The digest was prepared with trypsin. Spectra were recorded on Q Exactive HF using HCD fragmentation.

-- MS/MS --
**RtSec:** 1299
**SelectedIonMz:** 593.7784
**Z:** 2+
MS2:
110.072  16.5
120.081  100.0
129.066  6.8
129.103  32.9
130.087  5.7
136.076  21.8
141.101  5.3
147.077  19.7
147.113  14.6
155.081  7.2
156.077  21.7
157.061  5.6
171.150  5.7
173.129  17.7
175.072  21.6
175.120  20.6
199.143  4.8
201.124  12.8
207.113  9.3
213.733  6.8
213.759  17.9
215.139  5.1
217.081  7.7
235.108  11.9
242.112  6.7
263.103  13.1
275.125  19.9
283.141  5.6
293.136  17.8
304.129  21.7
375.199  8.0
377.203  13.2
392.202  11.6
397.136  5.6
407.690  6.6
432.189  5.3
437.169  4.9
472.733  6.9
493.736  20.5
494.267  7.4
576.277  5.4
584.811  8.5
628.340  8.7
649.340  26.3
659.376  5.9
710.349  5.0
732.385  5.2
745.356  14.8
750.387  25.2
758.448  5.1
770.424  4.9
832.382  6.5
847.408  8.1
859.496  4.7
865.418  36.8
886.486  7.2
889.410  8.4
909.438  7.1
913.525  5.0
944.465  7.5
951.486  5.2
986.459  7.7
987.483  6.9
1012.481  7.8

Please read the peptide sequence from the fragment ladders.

The uncharged mass of the precursor at m/z 593.7784 (2+) is 1185.542 Da.

y series, C-terminal residue first, counted from water plus a proton (19.018):
y1 156.077: +137.059 = H
y2 293.136: +137.059 = H
y3 392.202: +99.066 = V
y(n) 649.340: +257.138 = a gap, perhaps E + K, or R + T
y(n) 750.387: +101.047 = T
y(n) 865.418: +115.031 = D
y(n) 1012.481: +147.063 = F
From the final y ion to the full peptide (MH+): 174.07 = perhaps S + S

Take a proton (1.007) as the start and read the b series from the N-terminus:
b2 175.072: +174.065 = perhaps S + S
b4 437.169: +262.097 = a gap, perhaps D + F, or M + M

What the steps support is [174.065 Da]FDT[257.138 Da]VHH; they leave the rest open.

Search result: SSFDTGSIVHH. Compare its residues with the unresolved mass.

Gap 174.065 -> SS (174.064)
Gap 257.138 -> GSI (257.138)
Its calculated mass is 1185.541 Da, and the precursor gives 1185.542.

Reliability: 99%
Ion assignments:
Imm-H: 110.072
Imm-F: 120.081
a2: 147.077
y1: 156.077
b2-H2O: 157.061
int. SI-CO: 173.129
b2: 175.072
int. SI: 201.124
int. SF-CO: 207.113
int. DT: 217.081
int. SF: 235.108
int. FD: 263.103
y2-H2O: 275.125
y2: 293.136
b3-H2O: 304.129
y3: 392.202
b4: 437.169
y6: 649.340
y7-H2O: 732.385
y7: 750.387
y8-H2O: 847.408
y8: 865.418
y9: 1012.481